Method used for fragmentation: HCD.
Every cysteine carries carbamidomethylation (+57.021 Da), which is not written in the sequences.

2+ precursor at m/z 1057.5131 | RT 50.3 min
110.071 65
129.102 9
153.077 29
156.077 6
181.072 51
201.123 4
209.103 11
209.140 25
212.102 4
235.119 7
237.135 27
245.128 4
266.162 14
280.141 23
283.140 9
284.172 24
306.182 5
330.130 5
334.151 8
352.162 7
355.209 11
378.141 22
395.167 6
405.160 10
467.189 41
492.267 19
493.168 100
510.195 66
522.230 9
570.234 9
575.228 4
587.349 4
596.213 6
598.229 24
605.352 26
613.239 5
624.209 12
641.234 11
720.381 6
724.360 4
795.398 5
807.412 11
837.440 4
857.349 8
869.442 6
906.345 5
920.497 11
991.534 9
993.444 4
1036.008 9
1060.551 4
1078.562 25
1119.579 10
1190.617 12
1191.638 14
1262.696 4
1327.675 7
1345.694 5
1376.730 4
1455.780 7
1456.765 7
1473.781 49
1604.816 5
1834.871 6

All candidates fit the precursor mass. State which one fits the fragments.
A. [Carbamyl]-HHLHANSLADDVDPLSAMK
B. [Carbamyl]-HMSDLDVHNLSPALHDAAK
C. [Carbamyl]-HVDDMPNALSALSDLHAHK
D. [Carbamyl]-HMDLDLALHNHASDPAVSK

C, that is, [Carbamyl]-HVDDMPNALSALSDLHAHK.

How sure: 0.99
Assignments: b4 = 510.195 | imm. H = 110.071 | b1 = 181.072 | y14 = 1473.781 | a1 = 153.077 | y5 = 605.352 | y10 = 1078.562 | y2 = 284.172 | b2 = 280.141 | y4 = 492.267 | y11 = 1191.638 | y2-H2O = 266.162 | y8 = 920.497 | y3 = 355.209 | b5 = 641.234 | internal HA = 209.103 | y7 = 807.412 | y9 = 991.534 | internal PNA = 283.140 | y1-H2O = 129.102 | y14-H2O = 1455.780 | y14-NH3 = 1456.765 | y6 = 720.381 | b3 = 395.167 | y17 = 1834.871 | b8-NH3 = 906.345 | y15 = 1604.816 | a5 = 613.239 | internal VDD = 330.130 | y13 = 1376.730 | y10-H2O = 1060.551 | internal LS = 201.123 | y12 = 1262.696 | internal PN = 212.102